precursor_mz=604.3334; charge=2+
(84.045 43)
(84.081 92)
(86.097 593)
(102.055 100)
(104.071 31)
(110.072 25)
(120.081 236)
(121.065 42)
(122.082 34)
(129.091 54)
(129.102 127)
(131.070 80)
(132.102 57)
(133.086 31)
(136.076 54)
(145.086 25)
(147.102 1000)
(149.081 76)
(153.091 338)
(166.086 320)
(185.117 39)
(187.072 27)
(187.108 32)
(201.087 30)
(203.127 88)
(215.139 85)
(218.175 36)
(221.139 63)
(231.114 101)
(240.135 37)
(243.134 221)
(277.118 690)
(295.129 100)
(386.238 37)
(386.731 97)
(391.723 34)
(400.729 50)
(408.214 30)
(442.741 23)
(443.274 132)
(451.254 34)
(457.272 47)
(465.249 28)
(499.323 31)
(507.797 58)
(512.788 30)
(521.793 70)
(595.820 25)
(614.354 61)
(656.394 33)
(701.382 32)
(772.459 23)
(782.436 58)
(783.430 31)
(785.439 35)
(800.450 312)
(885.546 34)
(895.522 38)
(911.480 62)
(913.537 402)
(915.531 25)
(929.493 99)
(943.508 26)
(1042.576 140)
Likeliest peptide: KEKLDSVIEF
ID confidence: near certain
Other candidates: nothing close
Formula: C55H90N12O18
Intensity explained: 57%
Cleavages seen: 7 of 9
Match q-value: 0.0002
Source protein: Adenylate kinase 2, mitochondrial (AK2, P54819)
Stretches of unproven order: K1-K3
Marked peaks: {"84.045": "Imm-E-H2O", "84.081": "Imm-K-NH3", "86.097": "Imm-L/I", "102.055": "Imm-E", "120.081": "Imm-F", "166.086": "y1", "187.108": "internal SV", "215.139": "internal IE-CO", "240.135": "b2-H2O", "243.134": "internal IE", "277.118": "y2-H2O", "295.129": "y2", "386.238": "b3", "391.723": "b7-H2O^2", "400.729": "b7^2", "408.214": "y3", "457.272": "b8^2", "499.323": "b4", "512.788": "b9-H2O^2", "521.793": "b9^2", "595.820": "p-NH3^2", "614.354": "b5", "701.382": "b6", "772.459": "a7", "782.436": "b7-H2O", "783.430": "b7-NH3", "800.450": "b7", "885.546": "a8", "895.522": "b8-H2O", "913.537": "b8", "1042.576": "b9"}

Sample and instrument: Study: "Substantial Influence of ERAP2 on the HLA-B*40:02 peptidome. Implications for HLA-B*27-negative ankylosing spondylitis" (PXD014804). Sample organism: Homo sapiens. Digestion protocol: none (no protease). Acquisition details: instrument Q Exactive, fragmentation HCD.